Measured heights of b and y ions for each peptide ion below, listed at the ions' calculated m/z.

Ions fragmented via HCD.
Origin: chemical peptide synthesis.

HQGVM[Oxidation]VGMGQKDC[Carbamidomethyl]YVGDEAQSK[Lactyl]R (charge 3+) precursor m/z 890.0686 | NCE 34
{175.119, 519} (y1)
{375.235, 159} (y2)
{422.215, 199} (b4)
{462.267, 287} (y3)
{661.363, 472} (y5)
{725.340, 293} (b7)
{790.405, 301} (y6)
{962.454, 999} (y8)
{1061.522, 439} (y9)

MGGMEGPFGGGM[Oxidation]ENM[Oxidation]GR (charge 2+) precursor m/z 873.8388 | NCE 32
{175.119, 513} (y1)
{189.069, 223} (b2)
{232.140, 417} (y2)
{246.091, 999} (b3)
{377.131, 215} (b4)
{493.219, 230} (y4)
{506.174, 64} (b5)
{544.218, 68} (y10++)
{563.195, 289} (b6)
{592.745, 544} (y11++)
{621.255, 174} (y12++)
{622.261, 262} (y5)
{660.248, 35} (b7)
{769.297, 53} (y6)
{807.316, 51} (b8)
{808.319, 17} (y16++)
{826.318, 259} (y7)
{883.340, 412} (y8)
{921.359, 29} (b10)
{940.361, 576} (y9)
{1087.430, 194} (y10)
{1184.482, 298} (y11)
{1241.504, 333} (y12)
{1254.459, 10} (b13)
{1368.502, 60} (b14)
{1370.546, 110} (y13)

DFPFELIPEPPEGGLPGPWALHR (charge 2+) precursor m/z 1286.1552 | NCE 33
{175.119, 895} (y1)
{360.155, 189} (b3)
{636.266, 227} (b5)
{742.394, 468} (y14++)
{749.350, 195} (b6)
{933.505, 383} (y8)
{1160.632, 191} (y11)
{1386.728, 144} (y13)
{1483.781, 731} (y14)
{1709.876, 999} (y16)

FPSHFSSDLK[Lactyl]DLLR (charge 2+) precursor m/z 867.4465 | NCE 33
{175.119, 240} (y1)
{245.128, 129} (b2)
{288.203, 47} (y2)
{332.160, 48} (b3)
{401.287, 331} (y3)
{469.219, 236} (b4)
{516.314, 68} (y4)
{616.288, 69} (b5)
{667.307, 15} (b11++)
{701.870, 313} (y11++)
{703.320, 24} (b6)
{716.430, 66} (y5)
{745.386, 107} (y12++)
{793.912, 254} (y13++)
{829.514, 309} (y6)
{905.379, 45} (b8)
{944.541, 104} (y7)
{1018.463, 28} (b9)
{1031.573, 242} (y8)
{1118.605, 999} (y9)
{1218.579, 24} (b10)
{1265.674, 923} (y10)
{1333.606, 63} (b11)
{1402.733, 118} (y11)
{1489.765, 351} (y12)
{1586.817, 23} (y13)

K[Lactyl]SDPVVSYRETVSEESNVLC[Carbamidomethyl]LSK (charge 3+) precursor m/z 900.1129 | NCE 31
{147.113, 189} (y1)
{234.145, 384} (y2)
{288.155, 498} (b2)
{347.229, 211} (y3)
{403.182, 999} (b3)
{500.235, 144} (b4)
{599.304, 149} (b5)
{617.309, 37} (b10++)
{667.833, 32} (b11++)
{698.372, 109} (b6)
{719.412, 5} (y6)
{797.885, 59} (y14++)
{990.463, 16} (b17++)
{1039.997, 107} (b18++)
{1104.568, 8} (b9)
{1265.604, 20} (y11)
{1334.659, 59} (b11)
{1433.727, 6} (b12)
{1778.844, 4} (b15)

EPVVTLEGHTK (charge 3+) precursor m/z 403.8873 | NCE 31
{147.113, 83} (y1)
{193.113, 12} (y3++)
{221.624, 42} (y4++)
{227.103, 7} (b2)
{248.160, 132} (y2)
{286.145, 44} (y5++)
{326.171, 12} (b3)
{342.687, 202} (y6++)
{385.219, 135} (y3)
{393.211, 492} (y7++)
{425.239, 33} (b4)
{442.241, 519} (y4)
{442.745, 192} (y8++)
{492.280, 53} (y9++)
{526.287, 19} (b5)
{540.806, 11} (y10++)
{571.283, 999} (y5)
{639.371, 3} (b6)
{684.367, 649} (y6)
{768.414, 72} (b7)
{785.415, 858} (y7)
{884.484, 72} (y8)
{983.552, 1} (y9)

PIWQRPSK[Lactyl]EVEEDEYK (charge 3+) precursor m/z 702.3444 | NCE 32
{147.113, 149} (y1)
{211.144, 314} (b2)
{310.176, 249} (y2)
{389.722, 4} (b6++)
{397.223, 37} (b3)
{433.238, 4} (b7++)
{439.219, 66} (y3)
{525.282, 13} (b4)
{533.296, 36} (b8++)
{554.246, 136} (y4)
{597.817, 54} (b9++)
{647.351, 12} (b10++)
{683.288, 58} (y5)
{712.825, 35} (y11++)
{776.394, 18} (b12++)
{790.876, 160} (y12++)
{812.331, 87} (y6)
{854.905, 87} (y13++)
{898.429, 19} (b14++)
{911.399, 29} (y7)
{947.945, 999} (y14++)
{1004.487, 90} (y15++)
{1040.442, 64} (y8)
{1194.627, 14} (b9)
{1293.695, 20} (b10)
{1422.738, 3} (b11)
{1424.643, 22} (y11)

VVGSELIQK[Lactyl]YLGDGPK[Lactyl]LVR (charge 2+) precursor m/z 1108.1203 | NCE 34
{175.119, 548} (y1)
{199.144, 82} (b2)
{256.166, 30} (b3)
{274.187, 44} (y2)
{343.198, 39} (b4)
{387.271, 54} (y3)
{472.240, 76} (b5)
{585.324, 88} (b6)
{684.440, 37} (y5)
{698.408, 49} (b7)
{741.462, 999} (y6)
{856.489, 101} (y7)
{913.510, 502} (y8)
{1026.583, 335} (b9)
{1026.594, 335} (y9)
{1189.646, 450} (b10)
{1189.658, 450} (y10)
{1389.774, 278} (y11)
{1517.832, 335} (y12)
{1630.916, 153} (y13)
{1744.000, 39} (y14)

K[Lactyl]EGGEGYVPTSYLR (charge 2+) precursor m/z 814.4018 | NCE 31
{175.119, 104} (y1)
{288.203, 35} (y2)
{330.166, 307} (b2)
{387.187, 154} (b3)
{397.172, 2} (b7++)
{418.237, 4} (y7++)
{444.209, 66} (b4)
{451.266, 20} (y3)
{538.298, 31} (y4)
{573.251, 61} (b5)
{589.272, 10} (b11++)
{592.801, 11} (y10++)
{621.312, 2} (y11++)
{630.273, 22} (b6)
{639.346, 29} (y5)
{714.344, 3} (y13++)
{736.399, 999} (y6)
{793.336, 9} (b7)
{835.467, 251} (y7)
{892.405, 31} (b8)
{989.457, 3} (b9)
{998.531, 95} (y8)
{1055.552, 406} (y9)
{1177.537, 1} (b11)
{1241.616, 100} (y11)
{1298.638, 582} (y12)
{1427.680, 130} (y13)